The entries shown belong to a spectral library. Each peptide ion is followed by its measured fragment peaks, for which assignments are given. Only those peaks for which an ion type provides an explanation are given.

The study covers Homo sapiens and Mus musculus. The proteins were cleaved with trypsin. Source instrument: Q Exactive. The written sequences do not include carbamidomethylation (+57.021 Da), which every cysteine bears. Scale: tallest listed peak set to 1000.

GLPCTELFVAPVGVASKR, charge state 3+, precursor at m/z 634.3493
• 143.118 <436> = a_2
• 169.133 <283> = int PV-CO
• 171.113 <121> = b_2
• 175.118 <184> = y_1
• 197.128 <164> = int PV
• 258.091 <156> = int PC
• 407.250 <712> = y_8(2+)
• 442.767 <180> = y_9(2+)
• 461.282 <125> = y_4
• 488.180 <202> = int PCTE
• 577.647 <105> = y_16(3+)
• 577.980 <142> = y_16(3+) M+1
• 601.264 <295> = int PCTEL
• 617.373 <529> = y_6
• 716.445 <196> = y_7
• 748.331 <478> = int PCTELF
• 813.493 <1000> = y_8
• 865.965 <117> = y_16(2+)
• 884.530 <382> = y_9
• 918.435 <188> = b_8
• 983.600 <147> = y_10
• 1130.666 <172> = y_11
Confidence in the match: almost certain

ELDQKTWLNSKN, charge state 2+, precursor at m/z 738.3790
• 102.055 <237> = a_1
• 215.139 <829> = a_2
• 225.124 <280> = b_2-H2O
• 261.156 <341> = y_2
• 340.151 <213> = b_3-H2O
• 348.189 <274> = y_3
• 462.231 <422> = y_4
• 551.292 <263> = y_9-NH3(2+)
• 575.315 <226> = y_5
• 729.376 <1000> = p-H2O(2+)
• 862.442 <321> = y_7
• 990.539 <207> = y_8
Confidence in the match: almost certain